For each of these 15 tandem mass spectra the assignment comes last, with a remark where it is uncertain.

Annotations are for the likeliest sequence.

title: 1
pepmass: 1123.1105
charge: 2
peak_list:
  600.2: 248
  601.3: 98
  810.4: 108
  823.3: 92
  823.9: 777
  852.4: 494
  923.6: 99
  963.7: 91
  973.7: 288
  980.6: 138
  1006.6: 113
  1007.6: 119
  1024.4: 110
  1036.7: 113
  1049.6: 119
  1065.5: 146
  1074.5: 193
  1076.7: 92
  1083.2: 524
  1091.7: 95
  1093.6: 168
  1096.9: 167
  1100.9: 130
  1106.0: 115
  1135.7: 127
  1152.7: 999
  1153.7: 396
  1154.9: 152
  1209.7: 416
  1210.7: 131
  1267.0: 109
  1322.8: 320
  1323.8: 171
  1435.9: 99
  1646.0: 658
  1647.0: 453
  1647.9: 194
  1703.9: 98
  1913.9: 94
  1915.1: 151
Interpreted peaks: 1152.7 = y10; 1322.8 = y12 +GL; 1435.9 = y13 +L; 1646.0 = y15 +PL; 823.9 = y15^2; 973.7 = y18^2 +GQD; 600.2 = b5; 810.4 = b7 +PL; 923.6 = b8 +L; 980.6 = b9 +G; 1093.6 = b10 +L; 1913.9 = b17; 1135.7 = y10-NH3; 601.3 = b5 13C; 1153.7 = y10 13C; 1323.8 = y12 13C; 1647.0 = y15 13C
Interpretation: (cam)-LEGQDPLLGLPPRVEIEANK, 0.30; LE(cam)GQDPLLGLPPRVEIEANK, 0.05

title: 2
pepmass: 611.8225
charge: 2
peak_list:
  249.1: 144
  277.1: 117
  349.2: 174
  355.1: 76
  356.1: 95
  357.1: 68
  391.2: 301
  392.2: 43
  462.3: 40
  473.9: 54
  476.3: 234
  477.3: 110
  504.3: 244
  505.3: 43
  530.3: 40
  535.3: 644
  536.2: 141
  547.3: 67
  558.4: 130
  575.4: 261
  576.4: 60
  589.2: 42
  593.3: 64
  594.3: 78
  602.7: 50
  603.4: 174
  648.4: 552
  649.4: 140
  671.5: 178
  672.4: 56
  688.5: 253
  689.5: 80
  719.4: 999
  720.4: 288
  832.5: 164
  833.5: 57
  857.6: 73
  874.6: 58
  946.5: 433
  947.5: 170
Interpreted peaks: 349.2 = y2 +C(pam)R; 535.3 = y3 +W; 648.4 = y4 +L; 719.4 = y5 +A; 832.5 = y6 +I; 946.5 = y7 +N; 473.9 = y7^2; 530.3 = y8^2 +L; 277.1 = b2 +YL; 391.2 = b3 +N; 504.3 = b4 +I; 575.4 = b5 +A; 688.5 = b6 +L; 874.6 = b7 +W; 558.4 = b5-NH3; 671.5 = b6-NH3; 857.6 = b7-NH3; 249.1 = a2; 476.3 = a4; 392.2 = b3 13C; 505.3 = b4 13C; 536.2 = y3 13C; 576.4 = b5 13C; 649.4 = y4 13C; 672.4 = b6-NH3 13C; 689.5 = b6 13C; 720.4 = y5 13C; 833.5 = y6 13C; 947.5 = y7 13C
Interpretation: YLNIALWC(pam)R, 0.75

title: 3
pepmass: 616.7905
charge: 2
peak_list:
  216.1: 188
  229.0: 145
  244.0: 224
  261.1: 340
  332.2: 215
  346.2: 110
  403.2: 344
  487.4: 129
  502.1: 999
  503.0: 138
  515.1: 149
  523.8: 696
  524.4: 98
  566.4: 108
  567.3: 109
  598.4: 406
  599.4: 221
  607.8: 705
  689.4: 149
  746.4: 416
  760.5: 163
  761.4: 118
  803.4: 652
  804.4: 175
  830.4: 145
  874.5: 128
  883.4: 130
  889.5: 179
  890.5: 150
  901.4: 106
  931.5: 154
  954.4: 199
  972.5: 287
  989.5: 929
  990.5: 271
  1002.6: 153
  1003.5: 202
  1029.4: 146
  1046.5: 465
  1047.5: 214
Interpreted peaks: -
Interpretation: no confident match

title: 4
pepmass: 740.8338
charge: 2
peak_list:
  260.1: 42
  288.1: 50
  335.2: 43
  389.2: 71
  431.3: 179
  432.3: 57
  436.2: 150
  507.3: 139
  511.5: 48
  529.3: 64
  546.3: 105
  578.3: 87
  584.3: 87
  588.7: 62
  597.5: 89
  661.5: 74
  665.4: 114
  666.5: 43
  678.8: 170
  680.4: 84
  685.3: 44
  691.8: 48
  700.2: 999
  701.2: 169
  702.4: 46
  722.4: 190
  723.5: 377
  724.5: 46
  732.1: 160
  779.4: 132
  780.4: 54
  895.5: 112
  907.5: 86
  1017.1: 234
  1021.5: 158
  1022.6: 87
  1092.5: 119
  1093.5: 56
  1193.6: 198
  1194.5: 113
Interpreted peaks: 335.2 = y2 +C(cam)R; 436.2 = y3 +T; 507.3 = y4 +A; 578.3 = y5 +A; 665.4 = y6 +S; 779.4 = y7 +N; 907.5 = y8 +Q; 1021.5 = y9 +N; 511.5 = y9^2; 1092.5 = y10 +A; 1193.6 = y11 +T; 597.5 = y11^2; 288.1 = b2 +C(pam)L; 389.2 = b3 +T; 702.4 = b6 +ANQ; 685.3 = b6-NH3; 260.1 = a2; 546.3 = a5; 732.1 = prec-H2O^2; 666.5 = y6 13C; 780.4 = y7 13C; 1022.6 = y9 13C; 1093.5 = y10 13C; 1194.5 = y11 13C
Interpretation: C(pam)LTANQNSAATC(cam)R, 0.75

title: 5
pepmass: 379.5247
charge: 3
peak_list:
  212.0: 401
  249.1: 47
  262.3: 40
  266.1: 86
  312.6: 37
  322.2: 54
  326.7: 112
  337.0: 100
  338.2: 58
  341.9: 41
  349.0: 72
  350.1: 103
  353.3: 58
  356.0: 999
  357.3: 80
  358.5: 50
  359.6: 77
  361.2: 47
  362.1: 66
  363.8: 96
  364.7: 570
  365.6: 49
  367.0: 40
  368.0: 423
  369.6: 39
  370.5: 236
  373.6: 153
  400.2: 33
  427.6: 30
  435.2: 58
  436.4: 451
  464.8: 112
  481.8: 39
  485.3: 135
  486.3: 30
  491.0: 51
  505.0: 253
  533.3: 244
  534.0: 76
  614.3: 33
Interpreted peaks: 485.3 = y3 +FYR; 614.3 = y4 +E; 436.4 = y6^2 +RT; 533.3 = y7^2 +H(cam); 356.0 = y7^3; 266.1 = b2 +AH(cam); 212.0 = b3^2 +R; 262.3 = b4^2 +T; 326.7 = b5^2 +E; 400.2 = b6^2 +F; 481.8 = b7^2 +Y; 373.6 = prec-H2O^3; 486.3 = y3 13C
Interpretation: AH(cam)RTEFYR, 0.70

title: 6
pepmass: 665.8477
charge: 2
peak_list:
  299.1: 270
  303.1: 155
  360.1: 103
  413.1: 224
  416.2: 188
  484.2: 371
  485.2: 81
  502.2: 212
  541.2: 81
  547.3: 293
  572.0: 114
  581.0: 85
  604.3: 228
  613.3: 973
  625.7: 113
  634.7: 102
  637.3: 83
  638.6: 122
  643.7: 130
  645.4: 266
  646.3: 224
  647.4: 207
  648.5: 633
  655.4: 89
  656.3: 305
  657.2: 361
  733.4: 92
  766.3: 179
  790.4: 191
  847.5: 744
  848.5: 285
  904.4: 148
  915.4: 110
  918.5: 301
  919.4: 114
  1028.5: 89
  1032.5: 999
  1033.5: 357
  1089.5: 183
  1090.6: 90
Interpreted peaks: 303.1 = y2 +QR; 416.2 = y3 +I; 547.3 = y4 +M; 646.3 = y5 +V; 733.4 = y6 +S; 790.4 = y7 +G; 847.5 = y8 +G; 918.5 = y9 +A; 1032.5 = y10 +N; 581.0 = y11^2 +Q; 299.1 = b2 +(cam)-IQ; 413.1 = b3 +N; 484.2 = b4 +A; 541.2 = b5 +G; 915.4 = b9; 1028.5 = b10 +I; 766.3 = b8-H2O; 657.2 = prec-H2O^2; 485.2 = b4 13C; 848.5 = y8 13C; 919.4 = y9 13C; 1033.5 = y10 13C
Interpretation: (cam)-IQNAGGSVMIQR, 0.70

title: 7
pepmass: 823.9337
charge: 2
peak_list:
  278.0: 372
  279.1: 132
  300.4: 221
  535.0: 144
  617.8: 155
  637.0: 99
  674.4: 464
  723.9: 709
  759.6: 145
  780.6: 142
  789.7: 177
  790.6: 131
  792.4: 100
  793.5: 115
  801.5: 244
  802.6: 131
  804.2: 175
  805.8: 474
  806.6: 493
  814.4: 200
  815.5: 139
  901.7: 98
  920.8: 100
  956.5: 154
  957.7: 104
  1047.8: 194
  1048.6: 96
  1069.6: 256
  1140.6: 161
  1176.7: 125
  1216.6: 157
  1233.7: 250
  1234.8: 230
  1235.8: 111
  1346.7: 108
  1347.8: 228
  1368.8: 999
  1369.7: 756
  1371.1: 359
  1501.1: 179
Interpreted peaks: 278.0 = y2 +MK; 1047.8 = y8; 1176.7 = y9 +E; 1233.7 = y10 +G; 1346.7 = y11 +I; 300.4 = b3 +TVV; 1140.6 = b10; 1368.8 = b12 +ID; 1216.6 = y10-NH3; 956.5 = a9; 814.4 = prec-H2O^2; 1048.6 = y8 13C; 1234.8 = y10 13C; 1369.7 = b12 13C
Interpretation: TVVIGEQEQRIDMK with an M+1 precursor, 0.95
Bonds covered: 6 of 13

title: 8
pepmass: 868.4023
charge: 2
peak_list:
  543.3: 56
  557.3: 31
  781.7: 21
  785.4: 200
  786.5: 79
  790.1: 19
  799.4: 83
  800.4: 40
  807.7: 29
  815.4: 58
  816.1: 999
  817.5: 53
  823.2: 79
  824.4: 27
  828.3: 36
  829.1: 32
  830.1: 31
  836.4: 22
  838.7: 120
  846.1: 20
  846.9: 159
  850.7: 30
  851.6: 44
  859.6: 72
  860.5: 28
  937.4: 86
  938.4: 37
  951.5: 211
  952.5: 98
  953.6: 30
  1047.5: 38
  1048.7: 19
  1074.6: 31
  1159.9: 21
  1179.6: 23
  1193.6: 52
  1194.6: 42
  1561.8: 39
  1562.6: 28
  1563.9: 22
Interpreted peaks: 543.3 = y4; 785.4 = y6 +IE; 836.4 = b7; 951.5 = b8 +D; 1193.6 = b10 +IE; 1561.8 = b13 +AC(cam)H; 859.6 = prec-H2O^2; 786.5 = y6 13C; 952.5 = b8 13C; 1194.6 = b10 13C; 1562.6 = b13 13C
Interpretation: TRASC(pam)VFDIEAC(cam)HR, 0.35

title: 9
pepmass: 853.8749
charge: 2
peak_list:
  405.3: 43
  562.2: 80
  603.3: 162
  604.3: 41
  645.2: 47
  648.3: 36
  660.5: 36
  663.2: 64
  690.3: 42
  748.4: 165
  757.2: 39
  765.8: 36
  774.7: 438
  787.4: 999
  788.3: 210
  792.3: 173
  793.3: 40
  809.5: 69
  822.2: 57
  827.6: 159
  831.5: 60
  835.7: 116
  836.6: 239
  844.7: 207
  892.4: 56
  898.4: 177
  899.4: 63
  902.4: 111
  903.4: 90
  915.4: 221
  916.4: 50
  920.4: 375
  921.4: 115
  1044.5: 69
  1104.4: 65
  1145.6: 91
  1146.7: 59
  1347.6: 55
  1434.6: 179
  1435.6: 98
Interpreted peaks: 405.3 = y5; 603.3 = y7 +PT; 690.3 = y8 +S; 787.4 = y9 +P; 915.4 = y10 +Q; 1044.5 = y11 +E; 1145.6 = y12 +T; 1347.6 = y14 +SD; 1434.6 = y15 +S; 562.2 = b5; 663.2 = b6 +T; 792.3 = b7 +E; 920.4 = b8 +Q; 1104.4 = b10 +PS; 898.4 = y10-NH3; 645.2 = b6-H2O; 902.4 = b8-H2O; 892.4 = a8; 844.7 = prec-H2O^2; 604.3 = y7 13C; 788.3 = y9 13C; 793.3 = b7 13C; 899.4 = y10-NH3 13C; 916.4 = y10 13C; 921.4 = b8 13C; 1146.7 = y12 13C; 1435.6 = y15 13C
Interpretation: (cam)-SQSSDTEQPSPTSGGGK, 0.70

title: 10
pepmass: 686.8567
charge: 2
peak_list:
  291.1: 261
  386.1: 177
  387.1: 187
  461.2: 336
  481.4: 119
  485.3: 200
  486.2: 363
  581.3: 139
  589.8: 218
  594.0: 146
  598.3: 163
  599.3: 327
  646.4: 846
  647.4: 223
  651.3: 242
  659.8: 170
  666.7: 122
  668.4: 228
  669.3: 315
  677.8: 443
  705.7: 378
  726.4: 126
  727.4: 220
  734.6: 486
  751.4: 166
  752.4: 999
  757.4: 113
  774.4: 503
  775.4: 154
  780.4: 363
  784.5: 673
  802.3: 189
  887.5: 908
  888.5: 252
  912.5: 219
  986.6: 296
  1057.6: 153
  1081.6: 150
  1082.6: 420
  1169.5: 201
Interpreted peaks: 291.1 = y3 +SGK; 461.2 = y5 +GL; 646.4 = y7 +GQ; 774.4 = y8 +Q; 887.5 = y9 +L; 986.6 = y10 +V; 1057.6 = y11 +A; 594.0 = y12^2 +E; 387.1 = b4; 486.2 = b5 +V; 599.3 = b6 +L; 727.4 = b7 +Q; 784.5 = b8 +G; 912.5 = b9 +Q; 1082.6 = b11 +GL; 1169.5 = b12 +S; 757.4 = y8-NH3; 581.3 = b6-H2O; 677.8 = prec-H2O^2; 647.4 = y7 13C; 775.4 = y8 13C; 888.5 = y9 13C
Interpretation: N(deam)AEAVLQGQGLSGK, 0.98
Bonds covered: 10 of 13

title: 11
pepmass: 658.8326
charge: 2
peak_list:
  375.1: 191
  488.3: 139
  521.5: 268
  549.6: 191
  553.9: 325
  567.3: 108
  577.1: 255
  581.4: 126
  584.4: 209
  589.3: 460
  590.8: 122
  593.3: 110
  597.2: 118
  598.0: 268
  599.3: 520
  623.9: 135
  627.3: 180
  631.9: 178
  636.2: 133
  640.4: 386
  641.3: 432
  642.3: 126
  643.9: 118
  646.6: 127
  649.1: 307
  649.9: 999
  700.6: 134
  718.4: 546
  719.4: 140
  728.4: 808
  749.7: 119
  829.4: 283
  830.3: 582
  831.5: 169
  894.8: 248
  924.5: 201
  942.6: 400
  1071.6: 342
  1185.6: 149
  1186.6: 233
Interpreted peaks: 375.1 = y3 +ENL; 488.3 = y4 +L; 589.3 = y5 +T; 718.4 = y6 +E; 831.5 = y7 +I; 599.3 = b6; 728.4 = b7 +E; 829.4 = b8 +T; 942.6 = b9 +L; 1071.6 = b10 +E; 1185.6 = b11 +N; 581.4 = b6-H2O; 924.5 = b9-H2O; 649.9 = prec-H2O^2; 719.4 = y6 13C
Interpretation: AGIEDIETLENL, 0.99
Bonds covered: 7 of 11

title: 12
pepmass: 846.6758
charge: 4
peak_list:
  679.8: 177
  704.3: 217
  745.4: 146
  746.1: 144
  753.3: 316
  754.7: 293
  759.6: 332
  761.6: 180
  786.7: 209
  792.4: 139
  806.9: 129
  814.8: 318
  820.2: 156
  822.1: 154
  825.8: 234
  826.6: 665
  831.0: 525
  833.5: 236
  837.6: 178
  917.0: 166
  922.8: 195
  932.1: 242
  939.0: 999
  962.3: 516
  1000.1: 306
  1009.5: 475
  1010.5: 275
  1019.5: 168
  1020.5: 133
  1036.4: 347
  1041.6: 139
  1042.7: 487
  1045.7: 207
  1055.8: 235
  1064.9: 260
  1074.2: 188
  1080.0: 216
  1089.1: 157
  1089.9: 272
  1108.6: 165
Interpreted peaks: 1009.5 = y9; 1108.6 = y10 +V; 761.6 = y13^2 +EHF; 825.8 = y14^2 +E; 1045.7 = y18^2; 1089.1 = y19^2 +S; 759.6 = y20^3 +V; 962.3 = y25^3; 1042.7 = y27^3 +EL; 754.7 = b13^2; 1064.9 = b18^2; 1010.5 = y9 13C
Interpretation: EKELHLVEEVSTLPKEEHFVGQM(ox)SLSENK with an M+1 precursor, 0.98
Bonds covered: 11 of 28

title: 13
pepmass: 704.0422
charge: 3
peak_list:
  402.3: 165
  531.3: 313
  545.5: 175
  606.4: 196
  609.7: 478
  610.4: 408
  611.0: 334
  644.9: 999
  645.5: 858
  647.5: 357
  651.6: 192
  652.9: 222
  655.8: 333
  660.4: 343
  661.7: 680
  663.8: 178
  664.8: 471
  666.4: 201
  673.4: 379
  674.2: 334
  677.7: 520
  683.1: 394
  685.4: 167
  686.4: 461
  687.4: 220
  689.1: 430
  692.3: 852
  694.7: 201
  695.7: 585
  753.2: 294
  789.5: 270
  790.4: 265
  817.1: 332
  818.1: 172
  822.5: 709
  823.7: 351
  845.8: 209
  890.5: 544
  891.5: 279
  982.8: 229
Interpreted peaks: 402.3 = y3 +VRK; 531.3 = y4 +E; 660.4 = y5 +E; 789.5 = y6 +E; 890.5 = y7 +T; 644.9 = y11^2; 753.2 = y13^2 +TD; 817.1 = y14^2 +K; 647.5 = y17^3 +GIH; 606.4 = b5; 822.5 = b7 +TD; 611.0 = b11^2; 661.7 = b12^2 +T; 982.8 = b17^2; 845.8 = b15-H2O^2; 823.7 = b7 13C; 891.5 = y7 13C
Interpretation: (cam)-LGIHKTDPSTLTEEEVRK, 0.40; LGIH(cam)KTDPSTLTEEEVRK, 0.30

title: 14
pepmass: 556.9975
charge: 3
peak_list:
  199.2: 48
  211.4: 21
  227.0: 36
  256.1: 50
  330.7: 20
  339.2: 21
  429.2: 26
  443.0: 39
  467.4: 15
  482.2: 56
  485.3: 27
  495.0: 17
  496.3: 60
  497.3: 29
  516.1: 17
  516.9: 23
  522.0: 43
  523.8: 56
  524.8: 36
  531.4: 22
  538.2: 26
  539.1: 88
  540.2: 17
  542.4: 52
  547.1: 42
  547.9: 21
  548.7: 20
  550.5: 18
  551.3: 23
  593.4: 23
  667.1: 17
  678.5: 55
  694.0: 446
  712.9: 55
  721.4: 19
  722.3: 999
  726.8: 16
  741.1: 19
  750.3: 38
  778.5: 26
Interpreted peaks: 496.3 = y9^2; 593.4 = y10^2 +H(cam); 722.3 = y13^2 +SGI; 778.5 = y14^2 +I; 485.3 = b9^2; 199.2 = a2
Interpretation: LISGIH(cam)PPPQKLPSK, 0.35

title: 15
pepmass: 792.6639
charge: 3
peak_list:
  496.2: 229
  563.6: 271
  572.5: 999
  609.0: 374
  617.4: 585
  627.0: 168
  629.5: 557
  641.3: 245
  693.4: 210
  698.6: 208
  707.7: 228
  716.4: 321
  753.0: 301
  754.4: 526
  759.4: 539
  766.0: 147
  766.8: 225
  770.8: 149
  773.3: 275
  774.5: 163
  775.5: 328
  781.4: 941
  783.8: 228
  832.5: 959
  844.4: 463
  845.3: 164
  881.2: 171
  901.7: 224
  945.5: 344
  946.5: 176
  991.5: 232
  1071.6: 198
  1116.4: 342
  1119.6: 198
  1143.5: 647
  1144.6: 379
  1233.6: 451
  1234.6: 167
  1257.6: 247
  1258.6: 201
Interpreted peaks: 759.4 = y5; 945.5 = y6 +W; 1143.5 = y8 +PT; 572.5 = y8^2; 1257.6 = y9 +N; 629.5 = y9^2; 693.4 = y10^2 +Q; 766.8 = y11^2 +F; 844.4 = b7; 991.5 = b8 +F; 496.2 = b8^2; 1119.6 = b9 +Q; 1233.6 = b10 +N; 617.4 = b10^2; 716.4 = b6 or b12^2; 845.3 = b7 13C; 946.5 = y6 13C; 1144.6 = y8 13C; 1234.6 = b10 13C; 1258.6 = y9 13C
Interpretation: HSFQDTQFQNPTWC(cam)DYC(pam)K, 0.70

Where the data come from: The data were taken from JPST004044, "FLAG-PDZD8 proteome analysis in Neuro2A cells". The sample material stems from Mus musculus. Digestion of the proteins employed trypsin. Mass spectrometer: LTQ Orbitrap. Expect fragment mass errors of up to 0.5 m/z.